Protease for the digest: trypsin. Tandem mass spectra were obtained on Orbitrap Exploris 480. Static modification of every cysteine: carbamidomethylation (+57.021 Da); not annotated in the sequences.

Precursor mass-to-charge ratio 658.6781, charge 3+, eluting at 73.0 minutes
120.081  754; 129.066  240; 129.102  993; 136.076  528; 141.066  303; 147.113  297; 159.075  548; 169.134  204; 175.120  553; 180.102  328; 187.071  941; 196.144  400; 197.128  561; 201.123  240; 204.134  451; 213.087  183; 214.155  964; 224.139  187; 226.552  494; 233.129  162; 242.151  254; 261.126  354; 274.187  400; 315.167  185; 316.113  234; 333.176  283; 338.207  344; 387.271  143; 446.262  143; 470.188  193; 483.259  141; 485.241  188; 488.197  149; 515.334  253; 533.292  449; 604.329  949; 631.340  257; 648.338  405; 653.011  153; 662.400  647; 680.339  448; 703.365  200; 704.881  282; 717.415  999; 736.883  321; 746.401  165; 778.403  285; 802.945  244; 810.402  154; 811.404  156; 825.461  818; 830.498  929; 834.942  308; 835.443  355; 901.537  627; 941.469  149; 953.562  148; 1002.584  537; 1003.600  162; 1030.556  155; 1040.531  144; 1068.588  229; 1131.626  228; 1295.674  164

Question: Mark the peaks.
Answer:
  175.120 y1 +R
  274.187 y2 +V
  387.271 y3 +I
  515.334 y4 +Q
  662.400 y5 +F
  825.461 y6 +Y
  953.562 y7 +K
  1068.588 y8 +D
  680.339 y11^2 +SGM(ox)
  736.883 y12^2 +I
  810.402 y13^2 +M(ox)
  242.151 b2 +QI
  1295.674 y11-CH4SO
  648.338 y11-CH4SO^2
  704.881 y12-CH4SO^2
  778.403 y13-CH4SO^2
  224.139 b2-H2O
  338.207 b3-NH3
  485.241 b4-NH3
  214.155 a2
  653.011 precursor-NH3^3
  120.081 immonium F
  136.076 immonium Y

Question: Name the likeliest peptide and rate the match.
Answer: QILM(ox)ISGM(ox)DKYFQIVR
Match probability: 99%
Could also be: none found

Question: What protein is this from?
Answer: Aspartate--tRNA ligase (aspS, H9UEJ4), residues 198 to 213.

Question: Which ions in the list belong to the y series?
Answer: y1, y2, y3, y4, y5, y6, y7, y8, y11, y12 and y13.

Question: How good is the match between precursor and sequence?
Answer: The theoretical value, m/z 658.6778, yields a relative error of +0.5 ppm.